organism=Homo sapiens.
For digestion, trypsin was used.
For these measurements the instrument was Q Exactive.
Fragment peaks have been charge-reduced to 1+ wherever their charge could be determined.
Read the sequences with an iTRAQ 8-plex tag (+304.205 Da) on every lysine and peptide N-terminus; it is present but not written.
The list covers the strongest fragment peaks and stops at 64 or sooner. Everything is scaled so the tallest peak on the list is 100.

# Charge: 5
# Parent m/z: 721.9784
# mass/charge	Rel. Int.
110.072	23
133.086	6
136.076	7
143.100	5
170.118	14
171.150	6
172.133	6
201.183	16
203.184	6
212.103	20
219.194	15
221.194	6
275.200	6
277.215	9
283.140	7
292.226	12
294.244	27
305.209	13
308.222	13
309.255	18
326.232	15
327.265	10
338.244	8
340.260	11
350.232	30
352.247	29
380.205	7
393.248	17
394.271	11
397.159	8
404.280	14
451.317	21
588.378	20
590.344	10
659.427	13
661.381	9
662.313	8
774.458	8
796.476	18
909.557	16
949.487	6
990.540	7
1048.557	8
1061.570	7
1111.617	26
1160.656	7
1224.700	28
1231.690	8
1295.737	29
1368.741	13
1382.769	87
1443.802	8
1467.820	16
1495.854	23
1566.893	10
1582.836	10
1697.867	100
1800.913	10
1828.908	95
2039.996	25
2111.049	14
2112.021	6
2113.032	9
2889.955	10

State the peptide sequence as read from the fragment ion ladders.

The precursor's neutral mass is 3604.856 Da, given m/z 721.9784 and charge 5+.

y series, read from the C-terminus, beginning at water plus a proton (19.018):
y1 451.317: +432.299 = K(+304.21)
y2 588.378: +137.061 = H
y4 796.476: +208.098 = a gap, perhaps A + H
y5 909.557: +113.081 = L/I
y7 1111.617: +202.060 = a gap, perhaps A + M, or C + V, or D + S
y8 1224.700: +113.083 = L/I
y9 1295.737: +71.037 = A
y10 1382.769: +87.032 = S
y11 1495.854: +113.085 = L/I
y12 1566.893: +71.039 = A
Beyond the last y ion, up to the whole peptide (MH+): 2038.97 = a stretch of undetermined residues

From a start of one proton (1.007), the b ions read from the N-terminal end:
b1 404.280: +403.273 = V with the terminal +304.21
b? 590.344: +186.064 = a gap, perhaps W, or A + D, or E + G
b? 661.381: +71.037 = A
b? 774.458: +113.077 = L/I
b? 990.540: +216.082 = a gap, perhaps C + L/I, or D + T, or E + S
b? 1061.570: +71.030 = A
b? 1160.656: +99.086 = V
b? 1231.690: +71.034 = A
b? 1368.741: +137.051 = H
b? 1467.820: +99.079 = V
b? 1582.836: +115.016 = D
b? 1697.867: +115.031 = D
b? 1828.908: +131.041 = M
b? 2039.996: +211.088 = a gap, perhaps N + P
b? 2111.049: +71.053 = A

What the steps support is V[186.064 Da]AL[216.082 Da]AVAHVDDM[211.088 Da]ALSAL[202.060 Da]L[208.098 Da]HK; they leave the rest open. Each L may be isoleucine.

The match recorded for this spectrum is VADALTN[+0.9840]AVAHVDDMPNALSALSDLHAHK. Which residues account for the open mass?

186.064 Da is AD, whose residues add up to 186.064.
216.082 Da is TN[+0.9840], whose residues add up to 216.075.
211.088 Da is PN, whose residues add up to 211.096.
202.060 Da is SD, whose residues add up to 202.059.
208.098 Da is HA, whose residues add up to 208.096.
The whole peptide comes to 3604.877 Da, against 3604.856 measured.

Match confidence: confident
Labelled peaks: {"immonium H": 110.072, "internal-PN": 212.103, "internal-PNA": 283.140, "b(1)": 404.280, "y(1)": 451.317, "y(2)": 588.378, "b(3)": 590.344, "b(4)": 661.381, "b(5)": 774.458, "y(4)": 796.476, "y(5)": 909.557, "b(7)": 990.540, "b(8)": 1061.570, "y(7)": 1111.617, "b(9)": 1160.656, "y(8)": 1224.700, "b(10)": 1231.690, "y(9)": 1295.737, "b(11)": 1368.741, "y(10)": 1382.769, "b(12)": 1467.820, "y(11)": 1495.854, "y(12)": 1566.893, "b(13)": 1582.836, "b(14)": 1697.867, "a(15)": 1800.913, "b(15)": 1828.908, "b(17)": 2039.996, "b(18)": 2111.049}